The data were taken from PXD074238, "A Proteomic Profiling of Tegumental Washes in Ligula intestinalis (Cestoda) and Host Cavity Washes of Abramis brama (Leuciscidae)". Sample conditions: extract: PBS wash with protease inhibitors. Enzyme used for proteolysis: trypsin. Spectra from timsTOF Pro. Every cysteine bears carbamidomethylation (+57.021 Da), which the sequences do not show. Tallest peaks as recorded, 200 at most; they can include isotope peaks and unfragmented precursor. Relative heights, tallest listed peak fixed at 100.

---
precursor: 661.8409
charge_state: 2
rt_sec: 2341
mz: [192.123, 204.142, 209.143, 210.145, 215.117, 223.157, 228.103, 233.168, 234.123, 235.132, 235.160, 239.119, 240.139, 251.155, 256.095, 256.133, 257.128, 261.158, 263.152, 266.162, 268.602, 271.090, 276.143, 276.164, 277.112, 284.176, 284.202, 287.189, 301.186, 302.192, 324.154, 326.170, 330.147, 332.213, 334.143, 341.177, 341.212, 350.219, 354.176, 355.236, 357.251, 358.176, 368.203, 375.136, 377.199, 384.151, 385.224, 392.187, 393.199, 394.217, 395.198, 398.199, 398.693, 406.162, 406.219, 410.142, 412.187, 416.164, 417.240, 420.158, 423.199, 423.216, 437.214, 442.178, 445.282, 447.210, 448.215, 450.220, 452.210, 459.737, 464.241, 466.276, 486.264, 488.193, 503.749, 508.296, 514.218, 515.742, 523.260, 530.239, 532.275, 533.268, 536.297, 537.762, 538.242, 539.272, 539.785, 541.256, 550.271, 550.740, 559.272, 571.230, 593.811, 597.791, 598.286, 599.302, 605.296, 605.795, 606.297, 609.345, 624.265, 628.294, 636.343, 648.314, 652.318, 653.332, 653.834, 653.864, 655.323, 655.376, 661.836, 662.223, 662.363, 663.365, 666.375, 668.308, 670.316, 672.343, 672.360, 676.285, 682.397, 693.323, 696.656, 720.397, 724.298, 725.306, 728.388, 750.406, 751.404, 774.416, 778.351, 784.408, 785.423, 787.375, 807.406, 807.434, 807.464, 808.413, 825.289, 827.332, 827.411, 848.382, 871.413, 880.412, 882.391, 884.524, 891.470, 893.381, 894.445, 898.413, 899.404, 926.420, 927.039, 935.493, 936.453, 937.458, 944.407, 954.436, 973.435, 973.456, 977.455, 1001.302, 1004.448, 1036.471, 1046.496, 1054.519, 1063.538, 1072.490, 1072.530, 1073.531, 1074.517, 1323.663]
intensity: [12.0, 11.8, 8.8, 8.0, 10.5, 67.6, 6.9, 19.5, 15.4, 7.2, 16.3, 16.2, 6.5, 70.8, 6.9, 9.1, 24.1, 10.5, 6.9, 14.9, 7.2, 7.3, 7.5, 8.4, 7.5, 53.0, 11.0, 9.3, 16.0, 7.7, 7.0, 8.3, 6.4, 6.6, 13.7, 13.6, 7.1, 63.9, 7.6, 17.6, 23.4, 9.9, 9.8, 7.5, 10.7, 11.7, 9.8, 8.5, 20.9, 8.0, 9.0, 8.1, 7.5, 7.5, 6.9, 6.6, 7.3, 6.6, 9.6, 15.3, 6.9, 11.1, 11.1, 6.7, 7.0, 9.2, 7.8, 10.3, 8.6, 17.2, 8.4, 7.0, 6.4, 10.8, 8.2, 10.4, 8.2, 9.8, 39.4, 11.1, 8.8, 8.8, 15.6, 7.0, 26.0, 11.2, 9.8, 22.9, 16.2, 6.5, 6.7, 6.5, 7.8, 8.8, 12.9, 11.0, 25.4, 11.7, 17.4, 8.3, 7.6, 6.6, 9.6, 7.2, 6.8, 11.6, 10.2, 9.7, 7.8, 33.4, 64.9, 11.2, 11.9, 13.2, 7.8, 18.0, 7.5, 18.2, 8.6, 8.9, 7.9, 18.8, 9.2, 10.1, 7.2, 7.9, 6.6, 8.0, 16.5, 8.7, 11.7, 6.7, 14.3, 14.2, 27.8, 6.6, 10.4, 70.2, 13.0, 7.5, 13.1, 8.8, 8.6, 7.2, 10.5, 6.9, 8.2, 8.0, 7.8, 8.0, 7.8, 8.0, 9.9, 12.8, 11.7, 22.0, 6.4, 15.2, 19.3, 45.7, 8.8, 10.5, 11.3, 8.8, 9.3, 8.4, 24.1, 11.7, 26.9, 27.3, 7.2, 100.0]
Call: LHVWDWTTHK (0.50) or IHVWDWTTHK (0.50)
Measured neutral mass: 1321.667 Da
Labelled peaks for the first candidate: 223.157 is a2 | 251.155 is b2 | 266.162 is y2-18 | 284.176 is y2 | 326.170 is b5(2+) | 332.213 is b3-18 | 350.219 is b3 | 385.224 is y3 | 423.216 is HVW internal | 486.264 is y4 | 488.193 is WDW internal | 536.297 is b4 | 538.242 is HVWD internal | 605.296 is y9(2+) | 605.795 is y9(2+)+i | 606.297 is y9(2+)+2i | 653.332 is precursor-17(2+) | 653.834 is precursor-17(2+)+i | 655.323 is y5-17 | 661.836 is precursor(2+) | 672.343 is y5 | 787.375 is y6 | 973.456 is y7 | 1054.519 is y8-18 | 1072.530 is y8 | 1073.531 is y8+i